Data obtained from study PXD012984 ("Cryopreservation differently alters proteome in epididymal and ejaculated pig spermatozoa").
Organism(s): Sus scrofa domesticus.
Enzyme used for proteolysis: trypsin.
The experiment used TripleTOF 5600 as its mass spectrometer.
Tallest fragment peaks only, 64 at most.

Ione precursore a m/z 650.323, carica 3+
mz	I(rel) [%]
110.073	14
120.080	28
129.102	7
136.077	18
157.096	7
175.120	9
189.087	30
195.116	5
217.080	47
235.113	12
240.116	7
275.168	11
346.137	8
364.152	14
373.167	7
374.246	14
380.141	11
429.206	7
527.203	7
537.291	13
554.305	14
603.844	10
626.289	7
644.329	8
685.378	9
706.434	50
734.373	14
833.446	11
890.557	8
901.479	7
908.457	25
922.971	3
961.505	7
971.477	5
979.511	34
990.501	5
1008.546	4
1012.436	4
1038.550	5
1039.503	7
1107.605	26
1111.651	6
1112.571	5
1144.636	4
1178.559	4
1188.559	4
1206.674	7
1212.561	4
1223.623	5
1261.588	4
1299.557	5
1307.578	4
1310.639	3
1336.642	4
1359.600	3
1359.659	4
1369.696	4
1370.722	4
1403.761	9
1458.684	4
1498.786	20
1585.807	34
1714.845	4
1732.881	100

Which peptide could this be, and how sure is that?
SEFSEYVKAEELYVGAK (0.99)

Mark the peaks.
275.168 → y3
374.246 → y4
908.457 → y8
979.511 → y9
1107.605 → y10
554.305 → y10^2+
1206.674 → y11
603.844 → y11^2+
685.378 → y12^2+
1498.786 → y13
1585.807 → y14
1732.881 → y15
217.080 → b2
364.152 → b3
1299.557 → b11
129.102 → y1-H2O
961.505 → y9-H2O
1714.845 → y15-H2O
346.137 → b3-H2O
189.087 → a2
644.329 → prec-H2O^3+
157.096 → int. VG
120.080 → Imm-F
136.077 → Imm-Y

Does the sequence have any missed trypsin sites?
The count is 1, after K8.

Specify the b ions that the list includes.
b2, b3 and b11.

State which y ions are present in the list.
y3, y4, y8, y9, y10, y11, y12, y13, y14 and y15.

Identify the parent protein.
EF-hand domain-containing family member C2 (EFHC2, A0A8D1ERK9), residues 496 to 512 (not unique: other genes encoding it, 5).